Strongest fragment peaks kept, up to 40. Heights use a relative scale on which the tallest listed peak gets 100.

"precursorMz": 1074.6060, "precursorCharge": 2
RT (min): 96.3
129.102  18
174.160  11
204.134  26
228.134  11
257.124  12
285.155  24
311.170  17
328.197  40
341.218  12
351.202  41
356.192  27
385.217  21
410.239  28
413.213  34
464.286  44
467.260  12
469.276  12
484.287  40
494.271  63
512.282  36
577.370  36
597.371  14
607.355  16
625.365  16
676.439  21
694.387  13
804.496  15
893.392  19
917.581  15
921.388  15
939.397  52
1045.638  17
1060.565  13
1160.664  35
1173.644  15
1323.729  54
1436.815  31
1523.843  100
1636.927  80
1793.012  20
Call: GVAGAGVISLYDQLQVILFGK
Confidence in the match: near certain, 99%
Chemical formula: C100H162N24O28; Monoisotopic mass: 2147.1990 Da; Error: -0.7 ppm; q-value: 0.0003; Source protein: ADP/ATP translocase (PET9, Q5A516); Precursor neutral mass: 2147.197 Da; Order not fixed by the main ion series: G1-A3, G20-K21
Ions assigned: y2 +GK (204.13), y3 +F (351.20), y4 +L (464.29), y5 +I (577.37), y6 +V (676.44), y7 +Q (804.50), y8 +L (917.58), y9 +Q (1045.64), y10 +D (1160.66), y11 +Y (1323.73), y12 +L (1436.82), y13 +S (1523.84), y14 +I (1636.93), y16 +GV (1793.01), b3 +GVA (228.13), b4 +G (285.16), b5 +A (356.19), b6 +G (413.21), b7 +V (512.28), b8 +I (625.37), b7-H2O (494.27), b8-H2O (607.36), b9-H2O (694.39), a2 (129.10), a5 (328.20), a6 (385.22), a7 (484.29), a8 (597.37), int AGAG (257.12), int LQV (341.22), int QLQV (469.28)

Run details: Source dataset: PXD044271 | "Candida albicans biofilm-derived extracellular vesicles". The analysed material came from Candida albicans. Proteins were proteolysed with trypsin. The experiment used Q Exactive HF as its mass spectrometer.